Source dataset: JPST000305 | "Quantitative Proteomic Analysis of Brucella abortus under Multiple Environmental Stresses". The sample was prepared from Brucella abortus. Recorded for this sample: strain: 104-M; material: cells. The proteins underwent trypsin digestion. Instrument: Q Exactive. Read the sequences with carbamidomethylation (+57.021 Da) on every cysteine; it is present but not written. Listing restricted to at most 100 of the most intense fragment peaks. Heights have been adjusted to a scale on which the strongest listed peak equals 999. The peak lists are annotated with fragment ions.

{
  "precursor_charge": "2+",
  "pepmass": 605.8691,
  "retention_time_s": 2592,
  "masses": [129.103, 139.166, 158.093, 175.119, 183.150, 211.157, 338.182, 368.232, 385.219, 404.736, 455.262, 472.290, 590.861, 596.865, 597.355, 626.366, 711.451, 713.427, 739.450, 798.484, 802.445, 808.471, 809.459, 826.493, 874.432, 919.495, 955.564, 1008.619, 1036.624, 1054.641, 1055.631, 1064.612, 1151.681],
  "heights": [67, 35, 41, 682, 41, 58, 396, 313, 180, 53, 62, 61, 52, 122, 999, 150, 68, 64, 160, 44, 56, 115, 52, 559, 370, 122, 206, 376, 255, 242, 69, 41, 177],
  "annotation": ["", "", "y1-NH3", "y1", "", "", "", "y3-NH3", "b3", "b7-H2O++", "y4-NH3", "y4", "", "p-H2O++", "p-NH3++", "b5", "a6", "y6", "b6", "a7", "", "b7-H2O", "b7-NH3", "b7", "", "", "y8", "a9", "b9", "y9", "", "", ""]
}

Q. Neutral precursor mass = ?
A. 1209.724 Da; that is (m/z − 1.00728) times 2.

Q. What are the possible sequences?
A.
- RVEIQISPLR, probability 0.99

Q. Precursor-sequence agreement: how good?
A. With a calculated m/z of 605.8670, the error comes to +3.5 ppm.

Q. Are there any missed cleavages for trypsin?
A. 1 in total, after R1.